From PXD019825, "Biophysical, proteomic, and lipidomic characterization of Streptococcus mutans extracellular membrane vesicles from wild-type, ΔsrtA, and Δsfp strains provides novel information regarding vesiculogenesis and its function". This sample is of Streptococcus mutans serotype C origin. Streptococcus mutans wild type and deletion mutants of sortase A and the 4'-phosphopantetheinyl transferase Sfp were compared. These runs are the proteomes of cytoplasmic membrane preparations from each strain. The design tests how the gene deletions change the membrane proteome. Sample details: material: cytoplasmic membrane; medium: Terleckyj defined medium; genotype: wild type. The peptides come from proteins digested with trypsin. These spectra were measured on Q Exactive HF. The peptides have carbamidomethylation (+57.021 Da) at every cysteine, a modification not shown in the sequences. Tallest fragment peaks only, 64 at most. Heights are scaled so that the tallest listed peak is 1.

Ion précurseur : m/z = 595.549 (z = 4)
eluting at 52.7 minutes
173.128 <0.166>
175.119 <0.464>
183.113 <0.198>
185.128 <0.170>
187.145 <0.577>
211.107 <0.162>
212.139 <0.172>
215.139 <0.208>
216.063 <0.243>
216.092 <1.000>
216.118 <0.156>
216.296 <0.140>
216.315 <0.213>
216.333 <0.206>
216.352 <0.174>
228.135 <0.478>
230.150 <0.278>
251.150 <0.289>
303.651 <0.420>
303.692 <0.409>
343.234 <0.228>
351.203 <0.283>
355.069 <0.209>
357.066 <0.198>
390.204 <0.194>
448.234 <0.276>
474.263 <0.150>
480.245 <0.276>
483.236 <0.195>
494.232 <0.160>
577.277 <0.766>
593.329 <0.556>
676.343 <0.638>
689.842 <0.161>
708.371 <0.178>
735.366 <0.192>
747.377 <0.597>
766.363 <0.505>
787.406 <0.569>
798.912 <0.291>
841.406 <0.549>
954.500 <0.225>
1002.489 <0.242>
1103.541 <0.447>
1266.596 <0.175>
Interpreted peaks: 351.203 = y3, 480.245 = y4, 593.329 = y5, 787.406 = y7, 1002.489 = y9, 1103.541 = y10, 1266.596 = y11, 766.363 = y13++, 230.150 = b2, 343.234 = b3, 735.366 = b6, 212.139 = b2-H2O, 494.232 = int(DLHQ)
Best match: TKLNYDLHQYTSQGHIEGFK 0.99
Mods: none
Elemental formula: C107H159N29O33
Monoisotopic mass: 2378.1655 Da
Explained intensity: 28%
Cleavages seen: 11 of 19
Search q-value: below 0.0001
Source protein: Glycoside hydrolase family 25 protein (IGS65_004515, A0AAX1K624)
Protein positions: 236-255
Observed mass: 2378.167 Da
Stretches of unproven order: T1-K2, N4-D6, H8-Q9, S12-Q13, G14-H15, G18-K20